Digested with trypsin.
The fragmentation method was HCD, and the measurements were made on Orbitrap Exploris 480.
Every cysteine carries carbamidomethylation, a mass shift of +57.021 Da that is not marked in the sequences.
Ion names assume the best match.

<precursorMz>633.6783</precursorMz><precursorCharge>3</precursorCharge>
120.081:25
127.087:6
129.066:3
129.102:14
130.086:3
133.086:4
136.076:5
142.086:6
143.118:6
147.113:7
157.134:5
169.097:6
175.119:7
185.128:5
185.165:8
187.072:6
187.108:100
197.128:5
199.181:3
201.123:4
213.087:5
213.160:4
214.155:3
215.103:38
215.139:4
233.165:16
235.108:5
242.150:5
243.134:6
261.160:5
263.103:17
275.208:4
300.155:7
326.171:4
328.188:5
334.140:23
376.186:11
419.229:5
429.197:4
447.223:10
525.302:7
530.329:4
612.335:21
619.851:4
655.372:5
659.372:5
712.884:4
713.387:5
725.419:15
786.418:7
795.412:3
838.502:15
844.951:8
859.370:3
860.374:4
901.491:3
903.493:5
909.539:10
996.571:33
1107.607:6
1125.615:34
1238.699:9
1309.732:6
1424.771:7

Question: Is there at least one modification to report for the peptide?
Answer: None.

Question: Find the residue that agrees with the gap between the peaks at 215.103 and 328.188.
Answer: It works out to 113.085, which fits leucine or isoleucine (L/I) (residue mass 113.084).

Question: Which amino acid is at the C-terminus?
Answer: Lysine, i.e. K.

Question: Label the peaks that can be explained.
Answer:
147.113	y1 +K
275.208	y2 +K
525.302	y4 +SY
612.335	y5 +S
725.419	y6 +I
838.502	y7 +L
909.539	y8 +A
996.571	y9 +S
1125.615	y10 +E
1238.699	y11 +L
619.851	y11²⁺
1309.732	y12 +A
655.372	y12²⁺
1424.771	y13 +D
712.884	y13²⁺
786.418	y14²⁺ +F
215.103	b2 +DV
328.188	b3 +I
129.102	y1-H2O
130.086	y1-NH3
1107.607	y10-H2O
187.108	a2
157.134	internal AL-CO
185.128	internal AL
185.165	internal VI-CO
187.072	internal DA
201.123	internal IS
213.160	internal VI
215.139	internal LE-CO
233.165	internal IF-CO
235.108	internal FD-CO
243.134	internal LE
261.160	internal IF
263.103	internal FD
300.155	internal DAL
334.140	internal FDA
376.186	internal IFD
429.197	internal DALE
447.223	internal IFDA
120.081	immonium F
136.076	immonium Y
713.387	y13²⁺ M+1

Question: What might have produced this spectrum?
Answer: DVIFDALESALISSYKK
P(correct): 99%

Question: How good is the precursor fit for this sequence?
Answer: The theoretical m/z is 633.6752, which gives an error of +4.9 ppm.